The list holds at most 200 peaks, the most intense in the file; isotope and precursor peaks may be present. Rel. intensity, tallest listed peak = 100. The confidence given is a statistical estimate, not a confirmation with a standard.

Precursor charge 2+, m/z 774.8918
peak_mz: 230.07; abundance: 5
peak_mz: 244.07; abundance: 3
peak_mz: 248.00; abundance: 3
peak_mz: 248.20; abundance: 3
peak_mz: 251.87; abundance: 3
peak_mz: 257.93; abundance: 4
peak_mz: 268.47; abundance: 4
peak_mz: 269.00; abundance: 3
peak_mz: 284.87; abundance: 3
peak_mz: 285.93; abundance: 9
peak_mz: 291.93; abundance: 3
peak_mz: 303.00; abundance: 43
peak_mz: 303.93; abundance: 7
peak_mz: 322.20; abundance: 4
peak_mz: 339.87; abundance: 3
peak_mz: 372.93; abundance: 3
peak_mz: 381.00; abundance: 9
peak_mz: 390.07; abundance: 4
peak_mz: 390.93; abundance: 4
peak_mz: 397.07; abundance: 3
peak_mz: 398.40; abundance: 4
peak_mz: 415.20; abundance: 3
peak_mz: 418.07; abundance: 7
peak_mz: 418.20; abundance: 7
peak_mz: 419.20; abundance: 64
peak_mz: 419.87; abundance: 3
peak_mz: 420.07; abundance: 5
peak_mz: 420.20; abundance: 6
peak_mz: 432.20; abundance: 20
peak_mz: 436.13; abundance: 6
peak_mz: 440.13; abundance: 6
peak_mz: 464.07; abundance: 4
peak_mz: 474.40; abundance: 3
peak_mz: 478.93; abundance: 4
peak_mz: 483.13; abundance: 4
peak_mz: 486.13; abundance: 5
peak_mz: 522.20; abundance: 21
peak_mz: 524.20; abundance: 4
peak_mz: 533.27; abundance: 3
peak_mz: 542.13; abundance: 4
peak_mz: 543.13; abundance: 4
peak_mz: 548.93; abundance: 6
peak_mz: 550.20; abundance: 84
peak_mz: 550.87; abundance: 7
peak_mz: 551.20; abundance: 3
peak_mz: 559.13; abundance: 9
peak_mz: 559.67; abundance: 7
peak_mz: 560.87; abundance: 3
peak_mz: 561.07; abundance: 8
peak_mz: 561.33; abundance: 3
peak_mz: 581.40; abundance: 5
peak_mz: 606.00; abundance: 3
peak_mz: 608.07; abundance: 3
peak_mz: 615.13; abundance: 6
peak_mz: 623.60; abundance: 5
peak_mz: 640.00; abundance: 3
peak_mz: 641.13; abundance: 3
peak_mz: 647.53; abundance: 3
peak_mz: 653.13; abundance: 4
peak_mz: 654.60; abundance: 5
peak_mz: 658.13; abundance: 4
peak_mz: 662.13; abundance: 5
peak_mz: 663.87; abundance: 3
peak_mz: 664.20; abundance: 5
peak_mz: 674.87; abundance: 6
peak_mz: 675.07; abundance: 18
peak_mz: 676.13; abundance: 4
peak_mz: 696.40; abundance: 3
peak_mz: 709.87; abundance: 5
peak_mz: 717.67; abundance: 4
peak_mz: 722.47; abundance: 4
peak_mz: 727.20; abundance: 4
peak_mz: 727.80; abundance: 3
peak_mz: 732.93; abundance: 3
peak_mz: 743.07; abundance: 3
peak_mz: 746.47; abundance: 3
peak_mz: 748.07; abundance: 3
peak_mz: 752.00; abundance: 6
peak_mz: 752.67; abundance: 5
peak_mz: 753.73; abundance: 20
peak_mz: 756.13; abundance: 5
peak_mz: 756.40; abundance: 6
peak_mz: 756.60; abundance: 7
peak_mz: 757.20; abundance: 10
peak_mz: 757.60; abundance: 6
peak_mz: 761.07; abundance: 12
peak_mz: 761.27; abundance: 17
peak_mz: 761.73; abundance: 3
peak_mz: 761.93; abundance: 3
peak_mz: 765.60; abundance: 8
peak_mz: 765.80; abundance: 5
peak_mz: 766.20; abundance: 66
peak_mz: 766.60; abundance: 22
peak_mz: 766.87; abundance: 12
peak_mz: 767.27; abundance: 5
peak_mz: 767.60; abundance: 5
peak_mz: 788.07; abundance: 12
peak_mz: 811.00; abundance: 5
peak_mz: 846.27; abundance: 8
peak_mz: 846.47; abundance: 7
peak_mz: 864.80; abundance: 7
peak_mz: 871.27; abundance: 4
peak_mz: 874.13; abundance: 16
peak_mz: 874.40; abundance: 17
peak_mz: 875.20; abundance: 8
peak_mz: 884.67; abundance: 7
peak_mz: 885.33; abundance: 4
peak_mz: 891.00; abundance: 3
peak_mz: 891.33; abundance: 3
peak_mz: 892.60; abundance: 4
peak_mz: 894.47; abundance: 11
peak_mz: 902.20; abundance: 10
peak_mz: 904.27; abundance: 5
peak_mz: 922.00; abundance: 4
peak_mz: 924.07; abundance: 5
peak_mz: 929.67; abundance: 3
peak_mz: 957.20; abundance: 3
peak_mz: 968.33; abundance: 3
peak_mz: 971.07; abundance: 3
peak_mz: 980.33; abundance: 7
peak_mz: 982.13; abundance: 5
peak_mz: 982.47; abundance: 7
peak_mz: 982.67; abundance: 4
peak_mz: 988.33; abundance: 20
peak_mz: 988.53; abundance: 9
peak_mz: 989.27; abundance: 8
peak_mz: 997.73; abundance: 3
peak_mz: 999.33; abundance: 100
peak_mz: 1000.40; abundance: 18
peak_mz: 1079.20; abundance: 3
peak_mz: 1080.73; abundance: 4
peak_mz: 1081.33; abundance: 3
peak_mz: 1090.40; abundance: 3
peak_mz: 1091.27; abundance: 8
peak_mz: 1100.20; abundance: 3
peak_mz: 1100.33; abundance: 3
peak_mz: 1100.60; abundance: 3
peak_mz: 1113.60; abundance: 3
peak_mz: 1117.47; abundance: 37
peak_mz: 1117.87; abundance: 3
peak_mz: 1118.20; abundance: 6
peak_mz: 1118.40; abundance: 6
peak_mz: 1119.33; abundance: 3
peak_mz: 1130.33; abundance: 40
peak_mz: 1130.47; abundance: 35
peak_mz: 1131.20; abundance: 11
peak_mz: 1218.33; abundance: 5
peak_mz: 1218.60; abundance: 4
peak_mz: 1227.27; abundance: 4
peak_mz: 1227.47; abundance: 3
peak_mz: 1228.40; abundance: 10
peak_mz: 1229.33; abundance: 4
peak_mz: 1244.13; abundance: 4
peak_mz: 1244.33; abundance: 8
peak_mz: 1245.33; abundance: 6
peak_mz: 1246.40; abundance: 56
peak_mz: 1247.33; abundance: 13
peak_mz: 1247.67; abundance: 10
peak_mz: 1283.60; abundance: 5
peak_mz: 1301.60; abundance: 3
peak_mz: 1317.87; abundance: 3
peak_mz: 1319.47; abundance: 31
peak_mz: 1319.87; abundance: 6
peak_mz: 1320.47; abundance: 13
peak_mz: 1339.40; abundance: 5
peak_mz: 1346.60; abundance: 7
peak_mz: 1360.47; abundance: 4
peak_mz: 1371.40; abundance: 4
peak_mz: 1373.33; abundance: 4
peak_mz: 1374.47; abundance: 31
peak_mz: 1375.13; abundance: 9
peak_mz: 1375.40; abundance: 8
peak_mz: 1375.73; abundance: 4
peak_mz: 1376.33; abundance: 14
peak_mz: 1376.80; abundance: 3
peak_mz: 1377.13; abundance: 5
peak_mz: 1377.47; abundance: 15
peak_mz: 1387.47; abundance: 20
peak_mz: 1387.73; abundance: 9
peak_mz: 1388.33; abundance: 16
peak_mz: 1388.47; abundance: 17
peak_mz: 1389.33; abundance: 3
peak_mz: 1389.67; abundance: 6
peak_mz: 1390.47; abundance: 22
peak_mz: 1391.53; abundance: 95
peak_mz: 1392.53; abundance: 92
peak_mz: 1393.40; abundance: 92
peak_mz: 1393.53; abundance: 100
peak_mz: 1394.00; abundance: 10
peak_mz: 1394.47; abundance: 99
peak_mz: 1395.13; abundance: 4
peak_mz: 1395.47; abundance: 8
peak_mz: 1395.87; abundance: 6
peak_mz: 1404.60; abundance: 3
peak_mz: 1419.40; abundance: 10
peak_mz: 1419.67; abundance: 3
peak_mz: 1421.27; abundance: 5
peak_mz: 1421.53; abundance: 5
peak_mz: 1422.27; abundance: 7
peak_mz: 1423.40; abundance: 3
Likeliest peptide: [TMTpro]-NMPNLNEEQR
Confidence: almost certain
Chemical formula: C57[13C]7H106N18[15N]2O22S | Mass error: +0.2 ppm | Bond coverage: 9 of 9 | From protein: Immunoglobulin G-binding protein A (spa, P38507) | Taxon: Staphylococcus aureus | Neutral mass: 1547.769 Da | Order not shown by the fragments: none
Matched peaks: 303.00 y2, 432.20 y3, 561.07 y4, 675.07 y5, 788.07 y6, 902.20 y7, 999.33 y8, 1130.33 y9, 419.20 b1, 550.20 b2, 761.27 b4, 874.40 b5, 988.33 b6, 1117.47 b7, 1246.40 b8, 1374.47 b9, 285.93 y2-17, 1228.40 b8-18, 522.20 a2, 766.20 p-18^2+, 676.13 y5 M+1, 1000.40 y8 M+1, 1247.33 b8 M+1

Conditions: The sample was taken from Homo sapiens. The sample: material: pluripotent stem cell chromatin; extract: anti-PCGF3+5 chromatin immunoprecipitation (RIME). Protein cleavage by trypsin. The measurements used Orbitrap Fusion Lumos as the mass spectrometer and CID for fragmentation. Fragment m/z values are accurate only to about 0.5.